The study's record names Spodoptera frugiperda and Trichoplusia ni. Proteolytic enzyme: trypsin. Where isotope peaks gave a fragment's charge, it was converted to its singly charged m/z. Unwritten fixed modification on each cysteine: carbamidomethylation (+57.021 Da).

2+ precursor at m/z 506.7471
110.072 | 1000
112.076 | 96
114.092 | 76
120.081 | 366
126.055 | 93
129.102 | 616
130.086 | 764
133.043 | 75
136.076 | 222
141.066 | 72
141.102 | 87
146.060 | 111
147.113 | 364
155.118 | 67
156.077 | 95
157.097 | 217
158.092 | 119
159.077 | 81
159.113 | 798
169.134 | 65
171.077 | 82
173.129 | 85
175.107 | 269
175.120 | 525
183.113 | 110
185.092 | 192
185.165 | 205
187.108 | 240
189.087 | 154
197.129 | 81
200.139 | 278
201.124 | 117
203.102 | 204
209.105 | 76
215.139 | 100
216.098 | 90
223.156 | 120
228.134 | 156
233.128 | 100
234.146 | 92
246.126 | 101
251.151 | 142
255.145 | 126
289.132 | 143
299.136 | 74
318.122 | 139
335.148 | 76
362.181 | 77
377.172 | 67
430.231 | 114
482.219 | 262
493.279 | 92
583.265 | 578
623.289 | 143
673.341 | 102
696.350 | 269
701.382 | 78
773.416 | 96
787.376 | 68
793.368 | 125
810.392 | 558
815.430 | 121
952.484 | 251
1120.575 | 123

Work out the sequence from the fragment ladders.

The precursor's neutral mass is 1011.480 Da, given m/z 506.7471 and charge 2+.

In the y series, reading runs from the C-terminus and begins at water plus a proton (19.018):
y1 175.120: +156.102 = R
y2 335.148: +160.028 = C(+57.02)
y3 482.219: +147.071 = F
y4 583.265: +101.046 = T
y5 696.350: +113.085 = L/I
y6 810.392: +114.042 = N
Gap between the last y ion and the whole peptide (MH+): 202.09 = tentatively A + M, or T + T, order unknown

b series | from N-terminus | start H+ (1.007):
b2 203.102: +202.095 = tentatively A + M, or T + T, order unknown
b4 430.231: +227.129 = tentatively A + R, or L/I + N, or Q + V, order unknown

Result: [gap 202.095]NLTFCR, incomplete where a mass is shown. L stands for leucine or isoleucine, which have the same mass.

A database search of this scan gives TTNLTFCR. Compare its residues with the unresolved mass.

202.095 = TT (calculated 202.095)
Peptide mass: 1011.481 Da (calculated).

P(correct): 0.99
Fragment assignments:
mz,ion
120.081,immonium F
133.043,immonium C(cam)
158.092,y1-NH3
175.107,a2
175.120,y1
185.092,b2-H2O
203.102,b2
299.136,b3-H2O
318.122,y2-NH3
335.148,y2
430.231,b4
482.219,y3
583.265,y4
696.350,y5
793.368,y6-NH3
810.392,y6